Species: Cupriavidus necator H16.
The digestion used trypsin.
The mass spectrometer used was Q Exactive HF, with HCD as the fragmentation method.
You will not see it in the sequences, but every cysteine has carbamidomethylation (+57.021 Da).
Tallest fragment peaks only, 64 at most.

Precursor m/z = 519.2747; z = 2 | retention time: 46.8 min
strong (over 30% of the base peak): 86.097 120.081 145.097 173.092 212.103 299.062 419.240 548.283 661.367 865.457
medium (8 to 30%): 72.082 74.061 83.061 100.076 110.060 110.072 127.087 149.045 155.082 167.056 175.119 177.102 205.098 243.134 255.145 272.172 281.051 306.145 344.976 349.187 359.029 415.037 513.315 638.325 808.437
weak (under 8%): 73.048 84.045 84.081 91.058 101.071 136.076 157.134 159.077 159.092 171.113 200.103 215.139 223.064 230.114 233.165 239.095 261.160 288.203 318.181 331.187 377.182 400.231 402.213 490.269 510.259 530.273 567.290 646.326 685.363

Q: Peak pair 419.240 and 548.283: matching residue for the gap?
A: That is a gap of 129.043, so it matches glutamate (E) (residue mass 129.043).

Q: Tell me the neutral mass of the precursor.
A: 1036.535 Da, where the mass equals 2 times (m/z − 1.00728).

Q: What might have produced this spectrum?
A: ATGFLEFPR (0.99)

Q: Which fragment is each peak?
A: Imm-T at 74.061, Imm-E-H2O at 84.045, Imm-L/I at 86.097, Imm-F at 120.081, a2 at 145.097, b2-H2O at 155.082, int(TG) at 159.077, b2 at 173.092, y1 at 175.119, int(GF-CO) at 177.102, int(GF) at 205.098, b3-H2O at 212.103, int(LE-CO) at 215.139, b3 at 230.114, int(FL-CO) at 233.165, int(LE) at 243.134, y2-NH3 at 255.145, int(FL) at 261.160, y2 at 272.172, int(TGF) at 306.145, int(GFL) at 318.181, y5^2+ at 331.187, a4 at 349.187, b4 at 377.182, y3-NH3 at 402.213, y3 at 419.240, b5 at 490.269, y4-H2O at 530.273, y4 at 548.283, y5 at 661.367, y6 at 808.437, y7 at 865.457

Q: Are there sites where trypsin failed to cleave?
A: None present.

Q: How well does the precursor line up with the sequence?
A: The theoretical m/z is 519.2744, which gives an error of +0.6 ppm.

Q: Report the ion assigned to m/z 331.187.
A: Peak m/z 331.187 -> y5^2+: the last 5 residues (LEFPR), charge 2+.

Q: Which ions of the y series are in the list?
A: y1, y2, y3, y4, y5, y6 and y7.